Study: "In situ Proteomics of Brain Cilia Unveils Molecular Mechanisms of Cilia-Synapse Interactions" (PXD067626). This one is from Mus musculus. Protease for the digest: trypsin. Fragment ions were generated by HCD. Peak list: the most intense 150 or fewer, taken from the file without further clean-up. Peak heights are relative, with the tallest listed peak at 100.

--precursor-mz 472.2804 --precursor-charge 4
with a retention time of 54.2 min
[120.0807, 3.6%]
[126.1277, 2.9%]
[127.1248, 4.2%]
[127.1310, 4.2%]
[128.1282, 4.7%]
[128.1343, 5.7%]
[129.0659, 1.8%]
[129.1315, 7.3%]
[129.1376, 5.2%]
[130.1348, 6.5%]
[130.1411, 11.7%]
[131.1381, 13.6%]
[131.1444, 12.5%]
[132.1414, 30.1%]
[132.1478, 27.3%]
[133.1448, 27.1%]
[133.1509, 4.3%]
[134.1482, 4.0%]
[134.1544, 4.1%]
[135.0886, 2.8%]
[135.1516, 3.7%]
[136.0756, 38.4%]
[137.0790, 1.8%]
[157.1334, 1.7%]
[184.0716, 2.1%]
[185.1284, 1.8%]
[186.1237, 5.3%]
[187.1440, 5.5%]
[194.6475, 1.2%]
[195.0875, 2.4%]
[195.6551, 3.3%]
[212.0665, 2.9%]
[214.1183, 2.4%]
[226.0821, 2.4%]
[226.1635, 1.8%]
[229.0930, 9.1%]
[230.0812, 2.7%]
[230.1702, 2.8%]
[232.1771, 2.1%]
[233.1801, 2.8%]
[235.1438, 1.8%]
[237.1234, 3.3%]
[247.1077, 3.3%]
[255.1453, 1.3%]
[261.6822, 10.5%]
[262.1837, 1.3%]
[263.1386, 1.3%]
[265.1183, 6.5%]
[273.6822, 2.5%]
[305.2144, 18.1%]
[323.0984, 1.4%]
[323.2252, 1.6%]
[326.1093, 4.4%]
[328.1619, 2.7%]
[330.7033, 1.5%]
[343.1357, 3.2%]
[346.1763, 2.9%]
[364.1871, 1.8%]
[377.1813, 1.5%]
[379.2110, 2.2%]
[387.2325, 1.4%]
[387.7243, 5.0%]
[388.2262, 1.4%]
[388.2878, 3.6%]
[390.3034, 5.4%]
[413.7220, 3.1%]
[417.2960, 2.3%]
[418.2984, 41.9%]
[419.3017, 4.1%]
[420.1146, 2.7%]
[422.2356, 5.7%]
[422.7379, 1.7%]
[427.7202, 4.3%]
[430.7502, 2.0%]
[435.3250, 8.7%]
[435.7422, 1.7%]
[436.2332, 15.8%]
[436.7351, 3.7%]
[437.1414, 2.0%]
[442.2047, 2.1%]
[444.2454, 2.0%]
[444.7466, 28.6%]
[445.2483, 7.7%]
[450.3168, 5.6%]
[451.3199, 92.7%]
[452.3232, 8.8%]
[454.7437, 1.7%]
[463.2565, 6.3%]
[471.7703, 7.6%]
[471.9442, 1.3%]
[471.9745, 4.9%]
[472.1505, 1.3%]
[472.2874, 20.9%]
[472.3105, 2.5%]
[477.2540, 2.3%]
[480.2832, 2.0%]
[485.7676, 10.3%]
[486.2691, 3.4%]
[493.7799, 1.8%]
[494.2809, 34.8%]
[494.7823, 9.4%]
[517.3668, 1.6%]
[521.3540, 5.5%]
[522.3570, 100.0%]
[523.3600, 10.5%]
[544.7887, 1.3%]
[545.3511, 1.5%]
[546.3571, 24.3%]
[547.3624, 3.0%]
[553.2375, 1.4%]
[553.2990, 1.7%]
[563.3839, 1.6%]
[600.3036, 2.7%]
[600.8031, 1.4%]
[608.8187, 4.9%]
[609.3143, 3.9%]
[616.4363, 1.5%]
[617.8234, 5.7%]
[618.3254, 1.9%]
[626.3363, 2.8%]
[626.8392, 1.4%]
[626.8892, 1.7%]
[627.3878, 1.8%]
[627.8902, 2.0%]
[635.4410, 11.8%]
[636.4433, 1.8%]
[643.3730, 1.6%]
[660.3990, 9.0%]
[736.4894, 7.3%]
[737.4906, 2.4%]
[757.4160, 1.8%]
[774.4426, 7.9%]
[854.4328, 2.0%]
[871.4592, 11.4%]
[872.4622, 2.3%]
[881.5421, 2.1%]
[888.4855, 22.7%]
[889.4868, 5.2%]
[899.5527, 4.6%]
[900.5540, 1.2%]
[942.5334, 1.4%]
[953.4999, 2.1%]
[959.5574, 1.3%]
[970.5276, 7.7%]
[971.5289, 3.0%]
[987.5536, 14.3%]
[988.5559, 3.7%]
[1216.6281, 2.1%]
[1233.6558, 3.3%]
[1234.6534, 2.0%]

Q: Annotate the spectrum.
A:
y1: 451.3199
y1++: 226.1635
y2: 522.3570
y2++: 261.6822
y3: 635.4410
y4: 736.4894
y5: 899.5527
b1: 418.2984
b2: 546.3571
b3: 660.3990
b4: 774.4426
b5: 888.4855
b6: 987.5536
y5-H2O: 881.5421
b3-NH3: 643.3730
b4-NH3: 757.4160
b5-NH3: 871.4592
b6-NH3: 970.5276
b8-H2O: 1233.6558
a1: 390.3034
a6: 959.5574
IA-CO internal: 157.1334
IA internal: 185.1284
NV-CO internal: 186.1237
NV internal: 214.1183
NN internal: 229.0930
VY-CO internal: 235.1438
YT-CO internal: 237.1234
YT-H2O internal: 247.1077
VY internal: 263.1386
YT internal: 265.1183
NNV internal: 328.1619
NNN internal: 343.1357
VYT-H2O internal: 346.1763
VYT internal: 364.1871
NVY internal: 377.1813
NNNV internal: 442.2047
immonium Y: 136.0756
tag ion: 305.2144
tag reporter: 126.1277
tag reporter: 127.1248
tag reporter: 127.1310
tag reporter: 128.1282
tag reporter: 128.1343
tag reporter: 129.1315
tag reporter: 129.1376
tag reporter: 130.1348
tag reporter: 130.1411
tag reporter: 131.1381
tag reporter: 131.1444
tag reporter: 132.1414
tag reporter: 132.1478
tag reporter: 133.1448
tag reporter: 133.1509
tag reporter: 134.1482
tag reporter: 134.1544
tag reporter: 135.1516
immonium Y iso1: 137.0790
y2++ iso1: 262.1837
b1 iso1: 419.3017
y1 iso1: 452.3232
y2 iso1: 523.3600
b2 iso1: 547.3624
y3 iso1: 636.4433
y4 iso1: 737.4906
b5-NH3 iso1: 872.4622
b5 iso1: 889.4868
y5 iso1: 900.5540
b6-NH3 iso1: 971.5289
b6 iso1: 988.5559
b8-H2O iso1: 1234.6534

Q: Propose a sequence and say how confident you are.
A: (tmtpro)-LQNNNVYTIAK(tmtpro) - 99%